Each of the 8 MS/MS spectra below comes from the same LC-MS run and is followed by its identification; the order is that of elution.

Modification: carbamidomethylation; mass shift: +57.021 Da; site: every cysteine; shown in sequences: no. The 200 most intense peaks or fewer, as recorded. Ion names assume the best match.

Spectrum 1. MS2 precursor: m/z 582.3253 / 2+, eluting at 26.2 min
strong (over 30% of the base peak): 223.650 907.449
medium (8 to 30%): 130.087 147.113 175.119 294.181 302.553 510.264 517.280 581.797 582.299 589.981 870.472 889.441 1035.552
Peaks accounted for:
ion	m/z
y(1)	147.113
y(2)	294.181
y(8)	907.449
y(9)	1035.552
b(8)	870.472
y(1)-NH3	130.087
y(8)-H2O	889.441
Proposed sequence: KKEEGNALFK [highly likely]

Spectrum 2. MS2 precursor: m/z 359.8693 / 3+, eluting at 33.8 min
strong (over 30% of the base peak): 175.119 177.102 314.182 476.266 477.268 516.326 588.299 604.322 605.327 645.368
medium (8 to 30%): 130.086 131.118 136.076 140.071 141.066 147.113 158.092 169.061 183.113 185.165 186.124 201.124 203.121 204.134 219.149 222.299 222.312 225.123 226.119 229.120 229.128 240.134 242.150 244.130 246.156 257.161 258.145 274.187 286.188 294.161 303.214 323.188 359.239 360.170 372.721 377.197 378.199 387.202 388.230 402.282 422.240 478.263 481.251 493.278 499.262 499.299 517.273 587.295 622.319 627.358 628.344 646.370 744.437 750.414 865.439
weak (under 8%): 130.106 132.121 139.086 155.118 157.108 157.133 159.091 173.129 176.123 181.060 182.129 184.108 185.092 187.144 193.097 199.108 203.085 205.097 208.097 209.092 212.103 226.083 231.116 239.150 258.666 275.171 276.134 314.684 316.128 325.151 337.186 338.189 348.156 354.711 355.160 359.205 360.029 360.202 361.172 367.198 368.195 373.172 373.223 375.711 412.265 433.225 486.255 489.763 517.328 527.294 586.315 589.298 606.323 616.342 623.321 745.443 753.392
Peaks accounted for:
ion	m/z
y(1)	147.113
y(2)	275.171
y(3)	422.240
y(4)	493.278
y(5)	622.319
y(6)	750.414
y(6)++	375.711
y(7)	865.439
y(7)++	433.225
y(8)++	489.763
y(1)-NH3	130.086
y(2)-H2O	257.161
y(2)-NH3	258.145
y(6)-NH3++	367.198
y(8)-NH3++	481.251
a(2)	185.165
y(5) isotope	623.321
Proposed sequence: VLDKEAFQK [highly likely]

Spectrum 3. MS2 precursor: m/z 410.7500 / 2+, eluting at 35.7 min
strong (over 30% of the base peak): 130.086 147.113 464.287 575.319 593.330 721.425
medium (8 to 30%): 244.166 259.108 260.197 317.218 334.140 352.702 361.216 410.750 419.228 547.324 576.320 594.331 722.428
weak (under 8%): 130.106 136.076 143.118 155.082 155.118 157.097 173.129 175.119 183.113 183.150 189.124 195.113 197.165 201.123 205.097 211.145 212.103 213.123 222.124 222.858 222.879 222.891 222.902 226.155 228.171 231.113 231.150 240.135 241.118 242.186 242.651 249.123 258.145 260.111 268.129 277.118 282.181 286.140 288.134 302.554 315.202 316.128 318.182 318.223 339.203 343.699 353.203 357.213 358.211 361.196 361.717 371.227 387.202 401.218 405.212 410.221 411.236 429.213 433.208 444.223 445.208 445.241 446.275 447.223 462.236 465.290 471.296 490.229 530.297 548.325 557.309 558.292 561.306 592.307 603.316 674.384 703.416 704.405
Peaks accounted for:
ion	m/z
y(1)	147.113
y(2)	260.197
y(3)	317.218
y(4)	464.287
y(5)	593.330
y(6)	721.425
y(6)++	361.216
b(2)	228.171
b(3)	357.213
b(5)	561.306
b(6)	674.384
y(1)-NH3	130.086
y(2)-H2O	242.186
y(4)-H2O	446.275
y(5)-H2O	575.319
y(6)-H2O	703.416
y(6)-NH3	704.405
y(6)-NH3++	352.702
b(2)-NH3	211.145
b(3)-H2O	339.203
p++	410.750
FG internal	205.097
KE-H2O internal	240.135
EF-CO internal	249.123
KE internal	258.145
EF-H2O internal	259.108
EF internal	277.118
EFG-H2O internal	316.128
FGL internal	318.182
EFG internal	334.140
KEF-H2O internal	387.202
KEF internal	405.212
EFGL internal	447.223
KEFG internal	462.236
EF-H2O internal isotope	260.111
y(3) isotope	318.223
y(6)-NH3++ isotope	353.203
y(6)++ isotope	361.717
y(4) isotope	465.290
y(5)-H2O isotope	576.320
y(5) isotope	594.331
y(6) isotope	722.428
Proposed sequence: VKEFGLK [almost certain]

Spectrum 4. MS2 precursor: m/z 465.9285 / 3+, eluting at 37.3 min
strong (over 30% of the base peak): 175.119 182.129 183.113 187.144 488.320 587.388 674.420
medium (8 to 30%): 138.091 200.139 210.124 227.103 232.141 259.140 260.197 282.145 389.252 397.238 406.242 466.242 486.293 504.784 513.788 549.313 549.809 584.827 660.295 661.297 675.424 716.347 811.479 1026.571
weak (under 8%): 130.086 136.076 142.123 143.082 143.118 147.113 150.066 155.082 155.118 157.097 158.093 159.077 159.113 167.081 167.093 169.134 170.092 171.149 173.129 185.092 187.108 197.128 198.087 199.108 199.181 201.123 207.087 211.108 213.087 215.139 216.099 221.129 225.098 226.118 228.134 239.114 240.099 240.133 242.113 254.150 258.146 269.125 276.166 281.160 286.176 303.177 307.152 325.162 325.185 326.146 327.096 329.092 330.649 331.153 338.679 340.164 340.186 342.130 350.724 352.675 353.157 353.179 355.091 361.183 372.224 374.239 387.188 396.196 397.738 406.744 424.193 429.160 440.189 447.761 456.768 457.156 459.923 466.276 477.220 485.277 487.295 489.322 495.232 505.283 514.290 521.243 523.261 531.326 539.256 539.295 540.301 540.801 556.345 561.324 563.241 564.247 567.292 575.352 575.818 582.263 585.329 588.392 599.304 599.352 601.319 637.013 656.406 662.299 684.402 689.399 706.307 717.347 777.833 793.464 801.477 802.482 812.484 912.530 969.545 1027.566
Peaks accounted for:
ion	m/z
y(1)	175.119
y(2)	276.166
y(3)	389.252
y(4)	488.320
y(5)	587.388
y(6)	674.420
y(7)	811.479
y(7)++	406.242
y(8)	912.530
y(8)++	456.768
y(9)	969.545
y(9)++	485.277
y(10)	1026.571
y(10)++	513.788
y(11)++	549.313
y(12)++	584.827
b(2)	228.134
y(1)-NH3	158.093
y(2)-NH3	259.140
y(3)-NH3	372.224
y(6)-H2O	656.406
y(7)-H2O	793.464
y(7)-H2O++	397.238
y(8)-H2O++	447.761
y(10)-H2O++	504.784
y(11)-H2O++	540.301
y(12)-H2O++	575.818
b(2)-H2O	210.124
b(2)-NH3	211.108
b(3)-H2O	281.160
b(3)-NH3	282.145
b(4)-NH3	353.179
b(7)-H2O	567.292
b(8)-H2O++	352.675
b(9)-H2O++	396.196
a(2)	200.139
p-H2O+++	459.923
AA internal	143.082
GT internal	159.077
SV-CO internal	159.113
SV internal	187.108
LT-CO internal	187.144
LT-H2O internal	197.128
GGT-H2O internal	198.087
HS-H2O internal	207.087
LT internal	215.139
GGT internal	216.099
HS internal	225.098
TH internal	239.114
SVV internal	286.176
THS internal	326.146
GGTH internal	353.157
y(7)-H2O++ isotope	397.738
y(7)++ isotope	406.744
y(4) isotope	489.322
y(10)-H2O++ isotope	505.283
y(10)++ isotope	514.290
y(11)-H2O++ isotope	540.801
y(12)++ isotope	585.329
y(5) isotope	588.392
y(6) isotope	675.424
y(7) isotope	812.484
y(10) isotope	1027.566
Proposed sequence: QVAAGGTHSVVLTR [almost certain]

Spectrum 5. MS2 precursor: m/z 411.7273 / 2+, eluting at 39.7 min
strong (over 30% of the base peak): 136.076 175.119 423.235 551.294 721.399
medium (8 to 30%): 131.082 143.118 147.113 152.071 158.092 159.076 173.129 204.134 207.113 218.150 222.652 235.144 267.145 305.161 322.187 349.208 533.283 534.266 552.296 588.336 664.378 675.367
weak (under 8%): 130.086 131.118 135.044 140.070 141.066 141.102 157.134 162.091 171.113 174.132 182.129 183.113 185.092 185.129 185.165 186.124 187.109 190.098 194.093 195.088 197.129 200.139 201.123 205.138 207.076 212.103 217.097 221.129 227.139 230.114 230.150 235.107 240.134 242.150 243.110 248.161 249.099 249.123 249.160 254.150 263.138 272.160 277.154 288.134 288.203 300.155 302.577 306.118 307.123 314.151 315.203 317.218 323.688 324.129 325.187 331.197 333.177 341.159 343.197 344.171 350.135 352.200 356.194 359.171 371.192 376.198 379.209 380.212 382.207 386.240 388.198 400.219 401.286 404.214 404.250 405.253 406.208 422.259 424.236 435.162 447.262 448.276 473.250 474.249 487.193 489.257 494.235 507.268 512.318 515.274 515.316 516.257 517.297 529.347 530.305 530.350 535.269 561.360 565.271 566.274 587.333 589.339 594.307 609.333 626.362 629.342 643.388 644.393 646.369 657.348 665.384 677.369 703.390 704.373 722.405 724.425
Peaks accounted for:
ion	m/z
y(1)	175.119
y(2)	322.187
y(3)	423.235
y(4)	551.294
y(5)	664.378
y(6)	721.399
b(2)	159.076
b(3)	272.160
b(4)	400.219
y(1)-NH3	158.092
y(2)-NH3	305.161
y(3)-NH3	406.208
y(4)-H2O	533.283
y(4)-NH3	534.266
y(4)-H2O++	267.145
y(5)-H2O	646.369
y(5)-H2O++	323.688
y(6)-H2O	703.390
y(6)-NH3	704.373
y(6)-H2O++	352.200
b(2)-H2O	141.066
b(3)-H2O	254.150
b(4)-H2O	382.207
a(2)	131.082
GI-CO internal	143.118
GI internal	171.113
QT-H2O internal	212.103
TF-CO internal	221.129
QT internal	230.114
IQ internal	242.150
TF internal	249.123
IQT-H2O internal	325.187
IQT internal	343.197
y(3) isotope	424.236
y(4)-NH3 isotope	535.269
y(4) isotope	552.296
y(5) isotope	665.384
y(6) isotope	722.405
Proposed sequence: TGIQTFR [almost certain]
Probably mixed in: VYIVTTK, charge 2, m/z 412.25; its peaks: y(1) 147.113, y(2) 248.161, b(2) 263.138, y(3) 349.208, y(4) 448.276, y(5) 561.360, y(6) 724.425

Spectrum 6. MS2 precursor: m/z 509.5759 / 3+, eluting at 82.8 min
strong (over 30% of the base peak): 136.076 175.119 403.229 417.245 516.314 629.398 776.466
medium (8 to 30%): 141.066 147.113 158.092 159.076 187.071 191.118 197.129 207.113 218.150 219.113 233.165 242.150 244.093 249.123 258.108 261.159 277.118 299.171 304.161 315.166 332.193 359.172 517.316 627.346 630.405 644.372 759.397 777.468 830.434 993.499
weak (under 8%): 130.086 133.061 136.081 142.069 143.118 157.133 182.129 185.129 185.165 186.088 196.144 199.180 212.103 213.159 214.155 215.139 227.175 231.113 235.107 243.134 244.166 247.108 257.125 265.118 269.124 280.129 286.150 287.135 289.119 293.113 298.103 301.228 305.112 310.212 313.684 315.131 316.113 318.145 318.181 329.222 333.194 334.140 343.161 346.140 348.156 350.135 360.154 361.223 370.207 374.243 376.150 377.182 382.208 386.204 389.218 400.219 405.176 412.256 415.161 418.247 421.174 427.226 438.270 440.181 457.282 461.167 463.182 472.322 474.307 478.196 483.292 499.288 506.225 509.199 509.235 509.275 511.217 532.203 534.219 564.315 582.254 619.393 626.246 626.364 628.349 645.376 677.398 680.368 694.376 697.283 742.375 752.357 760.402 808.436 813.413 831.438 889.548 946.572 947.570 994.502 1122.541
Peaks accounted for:
ion	m/z
y(1)	175.119
y(2)	304.161
y(3)	417.245
y(4)	516.314
y(5)	644.372
y(6)	759.397
y(7)	830.434
y(8)	993.499
y(9)	1122.541
b(2)	187.071
b(3)	258.108
b(4)	405.176
b(5)	534.219
b(6)	697.283
y(1)-NH3	158.092
y(2)-H2O	286.150
y(2)-NH3	287.135
y(3)-NH3	400.219
y(4)-NH3	499.288
y(5)-H2O	626.364
y(5)-NH3	627.346
y(5)-H2O++	313.684
y(6)-NH3	742.375
y(7)-NH3	813.413
a(2)	159.076
a(4)	377.182
a(5)	506.225
VL-CO internal	185.165
AF-CO internal	191.118
YA-CO internal	207.113
VL internal	213.159
LE-CO internal	215.139
AF internal	219.113
YA internal	235.107
LE internal	243.134
DQ internal	244.093
FE-CO internal	249.123
EY-CO internal	265.118
FE internal	277.118
EY internal	293.113
ADQ internal	315.131
DAF internal	334.140
DQV internal	343.161
AFE internal	348.156
YAD internal	350.135
FEY internal	440.181
DAFE internal	463.182
YADQ internal	478.196
AFEY internal	511.217
Imm-Y	136.076
y(3) isotope	418.247
y(4) isotope	517.316
y(5)-NH3 isotope	628.349
y(5) isotope	645.376
y(6) isotope	760.402
y(7) isotope	831.438
y(8) isotope	994.502
Proposed sequence: ADAFEYADQVLER [almost certain]

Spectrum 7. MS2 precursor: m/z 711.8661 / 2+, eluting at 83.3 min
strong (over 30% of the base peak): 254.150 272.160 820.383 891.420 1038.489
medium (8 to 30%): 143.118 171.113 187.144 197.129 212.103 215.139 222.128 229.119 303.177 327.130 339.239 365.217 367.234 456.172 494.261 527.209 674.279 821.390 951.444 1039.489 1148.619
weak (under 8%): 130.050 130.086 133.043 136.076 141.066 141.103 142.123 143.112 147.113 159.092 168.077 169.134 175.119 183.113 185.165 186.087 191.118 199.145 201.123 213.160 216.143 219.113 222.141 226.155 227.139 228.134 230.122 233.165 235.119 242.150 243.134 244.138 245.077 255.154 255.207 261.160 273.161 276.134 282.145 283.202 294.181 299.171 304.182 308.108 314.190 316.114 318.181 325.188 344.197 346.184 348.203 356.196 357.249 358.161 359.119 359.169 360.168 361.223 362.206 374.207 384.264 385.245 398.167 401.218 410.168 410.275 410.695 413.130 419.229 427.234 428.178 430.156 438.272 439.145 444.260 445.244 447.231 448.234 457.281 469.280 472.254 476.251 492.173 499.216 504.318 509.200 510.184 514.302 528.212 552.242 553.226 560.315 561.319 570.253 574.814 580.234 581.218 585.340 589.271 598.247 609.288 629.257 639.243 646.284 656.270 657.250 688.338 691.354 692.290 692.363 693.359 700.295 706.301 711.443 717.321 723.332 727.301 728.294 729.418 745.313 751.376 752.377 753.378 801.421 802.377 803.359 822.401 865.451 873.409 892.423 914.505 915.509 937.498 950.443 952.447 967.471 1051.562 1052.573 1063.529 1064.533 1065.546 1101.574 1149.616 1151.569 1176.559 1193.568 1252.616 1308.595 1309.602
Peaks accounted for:
ion	m/z
y(1)	147.113
y(2)	294.181
y(3)	365.217
y(4)	494.261
y(5)	609.288
y(6)	723.332
y(7)	820.383
y(7)++	410.695
y(8)	891.420
y(9)	1038.489
y(10)	1151.569
y(11)	1252.616
b(2)	171.113
b(3)	272.160
b(4)	385.245
y(1)-NH3	130.086
y(4)-H2O	476.251
y(6)-NH3	706.301
y(7)-H2O	802.377
y(7)-NH3	803.359
y(8)-H2O	873.409
b(3)-H2O	254.150
b(4)-H2O	367.234
b(5)-H2O	514.302
b(6)-H2O	585.340
a(2)	143.118
a(4)	357.249
LT-CO internal	187.144
FA-CO internal	191.118
LT-H2O internal	197.129
PN internal	212.103
LT internal	215.139
FA internal	219.113
IF-CO internal	233.165
DE internal	245.077
IF internal	261.160
DEA internal	316.114
PND internal	327.130
TIF-H2O internal	344.197
NDE internal	359.119
TIF internal	362.206
APND internal	398.167
NDEA internal	430.156
PNDE internal	456.172
PNDEA internal	527.209
PNDEAF internal	674.279
LT internal isotope	216.143
b(3)-H2O isotope	255.154
b(3) isotope	273.161
PNDEA internal isotope	528.212
y(7) isotope	821.390
y(7) 2nd isotope	822.401
y(8) isotope	892.423
y(9) isotope	1039.489
Proposed sequence: GLTIFAPNDEAFK [almost certain]

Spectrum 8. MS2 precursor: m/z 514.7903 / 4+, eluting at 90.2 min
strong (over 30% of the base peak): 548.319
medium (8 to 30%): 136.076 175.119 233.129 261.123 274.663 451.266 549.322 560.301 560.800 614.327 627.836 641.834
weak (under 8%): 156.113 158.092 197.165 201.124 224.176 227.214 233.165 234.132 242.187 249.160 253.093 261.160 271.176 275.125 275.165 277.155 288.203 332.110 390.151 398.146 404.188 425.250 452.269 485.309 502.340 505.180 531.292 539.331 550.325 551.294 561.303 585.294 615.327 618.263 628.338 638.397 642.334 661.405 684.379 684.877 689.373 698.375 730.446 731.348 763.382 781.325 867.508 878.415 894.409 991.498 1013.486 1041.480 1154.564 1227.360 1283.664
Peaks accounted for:
ion	m/z
y(1)	175.119
y(2)	288.203
y(3)	451.266
y(4)	548.319
y(4)++	274.663
y(5)	661.405
b(2)	242.187
b(4)	502.340
b(6)	730.446
b(7)	867.508
b(9)++	560.301
b(10)++	641.834
b(11)++	698.375
y(1)-NH3	158.092
y(2)-NH3	271.176
y(4)-NH3	531.292
b(2)-H2O	224.176
b(4)-NH3	485.309
b(7)-H2O++	425.250
b(9)-H2O++	551.294
b(11)-H2O++	689.373
PY-CO internal	233.129
LF-CO internal	233.165
YL-CO internal	249.160
DH internal	253.093
PY internal	261.123
LF internal	261.160
HH internal	275.125
YL internal	277.155
DHH internal	390.151
DHHD internal	505.180
Imm-Y	136.076
PY-CO internal isotope	234.132
y(4)++ isotope	275.165
y(3) isotope	452.269
y(4) isotope	549.322
y(4) 2nd isotope	550.325
b(9)++ isotope	560.800
b(9)++ 2nd isotope	561.303
b(10)++ isotope	642.334
Proposed sequence: KLFILDHHDYLIPYLR [almost certain]

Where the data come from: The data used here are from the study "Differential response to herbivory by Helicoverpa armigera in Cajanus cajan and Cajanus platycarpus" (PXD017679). The sample comes from Cajanus cajan. Recorded for this sample: material: leaf. Digestion protease: trypsin. Instrument of acquisition: Q Exactive HF.